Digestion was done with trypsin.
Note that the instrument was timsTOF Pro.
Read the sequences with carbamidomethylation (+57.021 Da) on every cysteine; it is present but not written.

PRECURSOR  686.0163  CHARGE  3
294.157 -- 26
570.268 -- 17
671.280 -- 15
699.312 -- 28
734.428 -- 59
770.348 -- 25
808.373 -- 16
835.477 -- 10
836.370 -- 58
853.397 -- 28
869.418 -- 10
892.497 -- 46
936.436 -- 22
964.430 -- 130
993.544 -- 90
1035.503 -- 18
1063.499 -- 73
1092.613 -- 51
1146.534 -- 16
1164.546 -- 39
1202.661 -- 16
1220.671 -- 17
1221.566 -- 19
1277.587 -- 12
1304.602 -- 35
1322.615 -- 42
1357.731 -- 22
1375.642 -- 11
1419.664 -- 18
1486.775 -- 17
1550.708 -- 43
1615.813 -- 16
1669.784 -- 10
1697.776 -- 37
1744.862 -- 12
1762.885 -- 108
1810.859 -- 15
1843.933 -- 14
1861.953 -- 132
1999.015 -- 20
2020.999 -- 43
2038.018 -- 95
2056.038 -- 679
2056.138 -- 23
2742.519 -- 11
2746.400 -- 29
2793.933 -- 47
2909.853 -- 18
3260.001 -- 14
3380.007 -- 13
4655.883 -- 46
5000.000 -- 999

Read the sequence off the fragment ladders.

Precursor m/z = 686.0163, charge = 3+, neutral mass = 2055.027 Da.

We read the y series from the C-terminus, starting from water plus a proton (19.018):
y? 734.428: +715.410 = a gap of unknown composition
y? 835.477: +101.049 = T
y? 892.497: +57.020 = G
y? 993.544: +101.047 = T
y? 1092.613: +99.069 = V
y? 1220.671: +128.058 = Q
y? 1357.731: +137.060 = H
y? 1486.775: +129.044 = E
y? 1615.813: +129.038 = E
y? 1762.885: +147.072 = F
y? 1861.953: +99.068 = V
y? 1999.015: +137.062 = H
MH+ - last y ion: 57.02 = G

Take a proton (1.007) as the start and read the b series from the N-terminus:
b? 294.157: +293.150 = a gap that fits H + R (order open)
b? 570.268: +276.111 = a gap that fits E + F (order open)
b? 699.312: +129.044 = E
b? 836.370: +137.058 = H
b? 964.430: +128.060 = Q
b? 1063.499: +99.069 = V
b? 1164.546: +101.047 = T
b? 1221.566: +57.020 = G
b? 1322.615: +101.049 = T
b? 1419.664: +97.049 = P
b? 1550.708: +131.044 = M
b? 1697.776: +147.068 = F
b? 1810.859: +113.083 = L/I
Remaining mass between the last b ion and MH+ - H2O: 227.16 = a gap that fits K + V (order open)

These singly charged ions give only part of the sequence: GHVFEEHQVTGTPMFL{227.16}. Mass does not tell L from I, so L stands for either.

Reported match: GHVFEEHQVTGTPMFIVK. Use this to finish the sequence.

VK weighs 227.163, for the gap of 227.16.
The peptide's calculated mass is 2055.025 Da.

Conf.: almost certain, 99%
Assigned peaks: {"y6": 734.428, "y7": 835.477, "y8": 892.497, "y9": 993.544, "y10": 1092.613, "y11": 1220.671, "y12": 1357.731, "y13": 1486.775, "y14": 1615.813, "y15": 1762.885, "y16": 1861.953, "y17": 1999.015, "b3": 294.157, "b5": 570.268, "b6": 699.312, "b7": 836.370, "b8": 964.430, "b9": 1063.499, "b10": 1164.546, "b11": 1221.566, "b12": 1322.615, "b13": 1419.664, "b14": 1550.708, "b15": 1697.776, "b16": 1810.859, "y11-H2O": 1202.661, "y15-H2O": 1744.862, "y16-H2O": 1843.933, "b10-H2O": 1146.534, "b12-H2O": 1304.602, "a7": 808.373, "a8": 936.436, "a9": 1035.503, "a15": 1669.784, "prec": 2056.038}